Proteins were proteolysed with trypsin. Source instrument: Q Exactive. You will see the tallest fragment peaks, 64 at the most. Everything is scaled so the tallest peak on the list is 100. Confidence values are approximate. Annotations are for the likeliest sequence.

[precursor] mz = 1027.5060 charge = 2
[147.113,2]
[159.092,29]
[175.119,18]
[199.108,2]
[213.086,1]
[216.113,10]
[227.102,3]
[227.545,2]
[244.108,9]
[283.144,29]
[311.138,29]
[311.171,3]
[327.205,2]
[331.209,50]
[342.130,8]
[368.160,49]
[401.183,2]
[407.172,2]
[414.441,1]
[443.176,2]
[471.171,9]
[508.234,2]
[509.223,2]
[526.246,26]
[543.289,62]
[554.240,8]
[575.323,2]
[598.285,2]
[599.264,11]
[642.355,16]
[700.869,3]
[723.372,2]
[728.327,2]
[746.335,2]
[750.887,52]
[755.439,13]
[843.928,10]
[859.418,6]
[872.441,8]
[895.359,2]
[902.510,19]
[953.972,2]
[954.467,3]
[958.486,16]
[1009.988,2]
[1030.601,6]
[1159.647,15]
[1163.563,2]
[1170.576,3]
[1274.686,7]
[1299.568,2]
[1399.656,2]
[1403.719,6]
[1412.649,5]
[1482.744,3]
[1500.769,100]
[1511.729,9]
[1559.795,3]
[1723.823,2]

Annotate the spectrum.
175.119 = y1 +R, 331.209 = y3 +GV, 543.289 = y5 +PD, 642.355 = y6 +V, 755.439 = y7 +L, 902.510 = y8 +F, 1030.601 = y9 +K, 1159.647 = y10 +E, 1274.686 = y11 +D, 1403.719 = y12 +E, 1500.769 = y13 +P, 750.887 = y13^2, 843.928 = y14^2 +W, 872.441 = y15^2 +G, 953.972 = y16^2 +Y, 311.138 = b2 +FY, 368.160 = b3 +G, 554.240 = b4 +W, 895.359 = b7 +PED, 1299.568 = b10 +EKF, 1412.649 = b11 +L, 1511.729 = b12 +V, 1482.744 = y13-H2O, 283.144 = a2, 526.246 = a4, 199.108 = internal PE-CO, 213.086 = internal PD, 216.113 = internal GW-CO, 227.102 = internal PE, 244.108 = internal GW, 342.130 = internal PED, 407.172 = internal YGW, 471.171 = internal PEDE, 599.264 = internal PEDEK, 746.335 = internal PEDEKF, 159.092 = imm(W), 954.467 = y16^2 13C

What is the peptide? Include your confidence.
FYGWPEDEKFLVPDGVR (0.99)

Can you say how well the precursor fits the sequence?
Using the theoretical m/z of 1027.5045, one obtains an error of +1.4 ppm.

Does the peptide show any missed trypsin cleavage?
Number missed: 1, directly after K9.

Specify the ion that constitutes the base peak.
The ion observed at m/z 1500.769 is y13. It represents the last 13 residues (PEDEKFLVPDGVR), charge 1+.